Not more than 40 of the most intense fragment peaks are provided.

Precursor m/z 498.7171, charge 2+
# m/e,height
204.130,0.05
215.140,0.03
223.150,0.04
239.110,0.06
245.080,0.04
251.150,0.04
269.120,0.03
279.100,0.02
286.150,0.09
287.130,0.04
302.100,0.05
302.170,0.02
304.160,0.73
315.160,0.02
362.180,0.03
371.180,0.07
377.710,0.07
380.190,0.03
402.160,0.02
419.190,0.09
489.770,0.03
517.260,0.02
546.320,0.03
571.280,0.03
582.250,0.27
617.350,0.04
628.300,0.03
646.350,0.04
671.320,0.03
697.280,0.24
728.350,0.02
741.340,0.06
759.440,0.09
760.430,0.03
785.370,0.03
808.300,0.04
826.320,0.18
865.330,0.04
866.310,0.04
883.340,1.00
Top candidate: IGEDYDER
Conf.: 0.99
Other possibilities: -
Formula: C41H61N11O18
Error: +0.0 ppm
Bonds covered: 6 of 7
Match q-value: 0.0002
Peptide ends: one end was not made by the enzyme
Residues whose order the peaks leave open: E7-R8
Identified fragments: y2-H2O 286.150 | y2-NH3 287.130 | internal GED 302.100 | y2 304.160 | y3-NH3 402.160 | y3 419.190 | y4 582.250 | y5 697.280 | y6-H2O 808.300 | y6 826.320 | y7-H2O 865.330 | y7-NH3 866.310 | y7 883.340

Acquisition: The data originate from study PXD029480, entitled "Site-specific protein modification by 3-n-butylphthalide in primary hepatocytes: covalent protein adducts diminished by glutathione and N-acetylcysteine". Sampled organism(s): Rattus norvegicus. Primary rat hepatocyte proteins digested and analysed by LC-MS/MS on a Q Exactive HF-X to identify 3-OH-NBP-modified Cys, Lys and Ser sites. Digested with trypsin. The instrument used was Q Exactive HF-X.